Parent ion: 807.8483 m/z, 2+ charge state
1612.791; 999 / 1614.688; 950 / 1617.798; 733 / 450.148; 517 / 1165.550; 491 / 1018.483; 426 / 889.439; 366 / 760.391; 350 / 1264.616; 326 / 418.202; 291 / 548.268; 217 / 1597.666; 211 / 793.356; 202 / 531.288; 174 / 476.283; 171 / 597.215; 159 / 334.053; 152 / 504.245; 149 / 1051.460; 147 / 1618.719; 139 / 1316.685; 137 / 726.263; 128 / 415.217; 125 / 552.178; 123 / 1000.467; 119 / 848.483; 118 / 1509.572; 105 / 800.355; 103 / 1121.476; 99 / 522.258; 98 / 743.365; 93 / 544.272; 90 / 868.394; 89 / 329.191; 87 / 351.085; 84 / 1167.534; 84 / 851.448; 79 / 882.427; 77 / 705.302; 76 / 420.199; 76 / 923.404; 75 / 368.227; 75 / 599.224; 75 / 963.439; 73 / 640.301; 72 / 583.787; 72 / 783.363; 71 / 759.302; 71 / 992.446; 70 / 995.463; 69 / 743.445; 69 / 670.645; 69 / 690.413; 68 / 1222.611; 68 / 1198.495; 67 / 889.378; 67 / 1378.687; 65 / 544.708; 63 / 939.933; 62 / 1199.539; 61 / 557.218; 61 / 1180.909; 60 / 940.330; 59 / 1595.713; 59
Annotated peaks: [(418.202, "y4"), (531.288, "y5 +I"), (760.391, "y7 +TQ"), (889.439, "y8 +E"), (1018.483, "y9 +E"), (1165.550, "y10 +F"), (1264.616, "y11 +V"), (351.085, "b2 +C[+119.0041]Q"), (450.148, "b3 +V"), (597.215, "b4 +F"), (726.263, "b5 +E"), (743.365, "y7-NH3"), (1000.467, "y9-H2O"), (334.053, "b2-NH3"), (1614.688, "prec"), (504.245, "int QVFE")]
First choice: C[+119.0041]QVFEETQIGGER (confidence 90%)
Modified residues: cysteinylation on C1
Formula: C65H103N19O25S2
Calculated monoisotopic mass: 1613.6814 Da
Share of listed intensity explained: 44%
Bond coverage: 7 of 12
Protein match: T-complex protein 1 subunit eta (CCT7, Q99832)
Residues: 345-357
Protein's organism: Homo sapiens
Neutral mass: 1613.682 Da
Stretches of unproven order: C1-Q2, T7-Q8, G10-R13

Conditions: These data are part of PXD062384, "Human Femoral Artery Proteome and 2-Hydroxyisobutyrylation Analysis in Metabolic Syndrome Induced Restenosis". Sample: Homo sapiens. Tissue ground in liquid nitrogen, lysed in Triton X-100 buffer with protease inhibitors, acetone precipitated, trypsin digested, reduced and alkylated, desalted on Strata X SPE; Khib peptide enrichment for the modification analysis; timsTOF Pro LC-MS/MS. Cleavage enzyme: trypsin. The instrument used was timsTOF Pro. The software merged each recognised isotope cluster into one peak at charge 1.